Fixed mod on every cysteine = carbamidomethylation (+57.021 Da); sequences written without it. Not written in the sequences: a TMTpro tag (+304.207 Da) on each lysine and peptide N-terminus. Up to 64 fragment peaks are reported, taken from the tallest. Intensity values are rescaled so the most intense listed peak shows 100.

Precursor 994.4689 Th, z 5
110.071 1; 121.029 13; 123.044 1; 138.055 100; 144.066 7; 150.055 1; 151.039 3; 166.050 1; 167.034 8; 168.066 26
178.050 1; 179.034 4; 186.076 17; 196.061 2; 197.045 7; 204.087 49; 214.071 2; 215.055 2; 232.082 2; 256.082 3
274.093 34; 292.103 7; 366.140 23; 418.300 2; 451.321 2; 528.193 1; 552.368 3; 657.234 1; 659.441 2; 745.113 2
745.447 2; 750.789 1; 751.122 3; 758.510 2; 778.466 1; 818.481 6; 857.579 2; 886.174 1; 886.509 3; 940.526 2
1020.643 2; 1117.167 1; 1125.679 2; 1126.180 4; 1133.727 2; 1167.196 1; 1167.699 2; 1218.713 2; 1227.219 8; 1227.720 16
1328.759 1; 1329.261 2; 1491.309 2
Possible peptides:
* LLQVVYLHSNNITK plus an N-glycan near 2718 Da; its composition is open (0.90)
Observed mass: 4967.308 Da
Fragment ions:
110.071 → H immonium
138.055 → oxonium HexNAc fragment
144.066 → oxonium HexNAc fragment
168.066 → oxonium HexNAc-2H2O
186.076 → oxonium HexNAc-H2O
204.087 → oxonium HexNAc
366.140 → oxonium HexHexNAc
418.300 → b1
451.321 → y1
528.193 → oxonium Hex2HexNAc
552.368 → y2
659.441 → b3
750.789 → Y0(3+)
751.122 → Y0(3+)+i
758.510 → b4
818.481 → Y1(3+)
857.579 → b5
886.174 → Y2(3+)
886.509 → Y2(3+)+i
1020.643 → b6
1125.679 → Y0(2+)
1126.180 → Y0(2+)+i
1133.727 → b7
1227.219 → Y1(2+)
1227.720 → Y1(2+)+i
1328.759 → Y2(2+)
1329.261 → Y2(2+)+i

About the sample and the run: The sample was taken from Homo sapiens. Sample conditions: material: aortic valve leaflet; extract: guanidine HCl extract, glycopeptide enriched (HILIC-Z); multiplexed groups: control valve, noncalcified and calcified regions of diseased valve, pooled reference. The protease used was trypsin. The measurements used Orbitrap Ascend as the mass spectrometer and HCD for fragmentation.